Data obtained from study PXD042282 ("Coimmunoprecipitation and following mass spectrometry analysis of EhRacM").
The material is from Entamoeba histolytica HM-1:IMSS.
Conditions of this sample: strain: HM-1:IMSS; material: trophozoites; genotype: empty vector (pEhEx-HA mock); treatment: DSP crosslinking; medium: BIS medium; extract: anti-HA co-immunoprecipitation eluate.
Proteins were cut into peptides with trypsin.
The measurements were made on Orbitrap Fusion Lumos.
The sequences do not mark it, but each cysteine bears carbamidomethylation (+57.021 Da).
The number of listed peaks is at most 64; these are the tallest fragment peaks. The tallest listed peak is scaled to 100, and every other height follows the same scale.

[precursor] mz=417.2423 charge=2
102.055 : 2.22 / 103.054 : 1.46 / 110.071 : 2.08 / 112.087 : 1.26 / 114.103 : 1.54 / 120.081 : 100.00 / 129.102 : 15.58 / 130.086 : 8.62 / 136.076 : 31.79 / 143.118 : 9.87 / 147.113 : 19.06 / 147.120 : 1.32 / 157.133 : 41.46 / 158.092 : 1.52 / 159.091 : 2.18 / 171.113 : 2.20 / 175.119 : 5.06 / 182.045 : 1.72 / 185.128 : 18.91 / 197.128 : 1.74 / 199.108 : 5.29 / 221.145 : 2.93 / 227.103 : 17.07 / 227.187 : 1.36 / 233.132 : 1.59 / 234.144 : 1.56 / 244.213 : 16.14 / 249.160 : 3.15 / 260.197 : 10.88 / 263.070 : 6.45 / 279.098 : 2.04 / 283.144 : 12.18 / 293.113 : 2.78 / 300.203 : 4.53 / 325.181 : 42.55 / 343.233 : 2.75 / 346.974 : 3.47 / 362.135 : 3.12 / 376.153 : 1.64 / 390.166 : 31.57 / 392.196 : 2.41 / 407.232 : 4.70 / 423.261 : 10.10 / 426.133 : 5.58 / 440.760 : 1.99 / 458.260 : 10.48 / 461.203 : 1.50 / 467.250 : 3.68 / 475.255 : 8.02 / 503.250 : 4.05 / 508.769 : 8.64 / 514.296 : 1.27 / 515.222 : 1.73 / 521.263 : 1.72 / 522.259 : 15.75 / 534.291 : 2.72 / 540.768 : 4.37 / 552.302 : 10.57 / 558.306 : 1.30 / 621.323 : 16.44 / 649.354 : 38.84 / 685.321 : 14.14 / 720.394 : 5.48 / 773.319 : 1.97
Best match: LAPEYIK, 99%
Elemental formula: C40H64N8O11
From protein: protein disulfide-isomerase (EHI_071590, C4MB38)
Protein positions: 81-87
Neutral mass: 832.470 Da
Order taken from the database: none
Fragment annotation: {"imm E": 102.06, "y1-18": 129.10, "y1-17": 130.09, "imm Y": 136.08, "y1": 147.11, "a2": 157.13, "b2": 185.13, "y2": 260.20, "y5^2+": 325.18, "int. PEY": 390.17, "y3": 423.26, "int. APEY": 461.20, "int. PEYI": 503.25, "y4-18": 534.29, "y4": 552.30, "y5": 649.35, "y6": 720.39}